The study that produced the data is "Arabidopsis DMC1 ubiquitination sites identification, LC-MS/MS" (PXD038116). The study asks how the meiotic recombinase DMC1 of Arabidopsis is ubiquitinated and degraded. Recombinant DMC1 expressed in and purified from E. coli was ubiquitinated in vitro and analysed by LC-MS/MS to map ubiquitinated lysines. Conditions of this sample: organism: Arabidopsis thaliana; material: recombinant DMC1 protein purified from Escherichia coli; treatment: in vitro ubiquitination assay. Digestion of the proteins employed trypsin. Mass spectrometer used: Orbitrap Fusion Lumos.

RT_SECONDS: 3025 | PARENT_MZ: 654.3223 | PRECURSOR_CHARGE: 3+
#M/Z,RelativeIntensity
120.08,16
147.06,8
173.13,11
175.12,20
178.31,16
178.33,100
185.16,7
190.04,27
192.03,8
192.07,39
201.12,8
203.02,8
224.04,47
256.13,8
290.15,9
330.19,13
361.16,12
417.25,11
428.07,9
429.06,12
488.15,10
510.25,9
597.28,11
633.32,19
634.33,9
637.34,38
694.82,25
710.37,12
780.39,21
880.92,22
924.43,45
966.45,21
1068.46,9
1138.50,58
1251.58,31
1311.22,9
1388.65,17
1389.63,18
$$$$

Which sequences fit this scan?
1. ISC[Propionamide]VVHIGDGEFTDIER (99%)

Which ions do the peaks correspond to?
y10 (1138.50), y16++ (924.43), y11 (1251.58), y12++ (694.82), y15++ (880.92), y6 (780.39), y8 (966.45), y1 (175.12), y5 (633.32), y12 (1388.65), immonium F (120.08), int. SC[Propionamide]V (361.16), b6 (710.37), y3 (417.25), a2 (173.13), int. C[Propionamide]VVH (510.25), b2 (201.12)

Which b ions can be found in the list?
b2 and b6.

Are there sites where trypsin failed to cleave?
None were missed.

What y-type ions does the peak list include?
y1, y3, y5, y6, y8, y10, y11, y12, y15 and y16.